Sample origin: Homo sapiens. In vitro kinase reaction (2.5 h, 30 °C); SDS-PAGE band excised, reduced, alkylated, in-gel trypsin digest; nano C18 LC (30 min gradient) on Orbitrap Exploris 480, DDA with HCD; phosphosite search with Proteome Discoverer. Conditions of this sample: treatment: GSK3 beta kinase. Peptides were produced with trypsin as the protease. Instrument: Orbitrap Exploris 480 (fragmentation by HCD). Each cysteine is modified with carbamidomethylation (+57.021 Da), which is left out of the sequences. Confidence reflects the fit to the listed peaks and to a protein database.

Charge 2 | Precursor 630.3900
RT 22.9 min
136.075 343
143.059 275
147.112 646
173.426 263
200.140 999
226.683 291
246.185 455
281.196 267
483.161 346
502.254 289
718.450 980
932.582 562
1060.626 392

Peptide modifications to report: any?
No, nothing to report.

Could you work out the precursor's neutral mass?
1258.765 Da, from (m/z − 1.00728) × 2.

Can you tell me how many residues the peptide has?
It contains 11 residues.

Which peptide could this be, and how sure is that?
AKQTLPVIYVK (prob. 99%)

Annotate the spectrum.
- 136.075: Y immonium
- 147.112: y1
- 200.140: b2
- 246.185: y2
- 718.450: y6
- 932.582: y8

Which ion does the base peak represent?
m/z 200.140 is labelled b2, which refers to the first 2 residues (AK), charge 1+.

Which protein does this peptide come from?
Glycogen synthase kinase-3 beta (GSK3B, P49841), residues 149 to 159.

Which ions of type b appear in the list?
b2.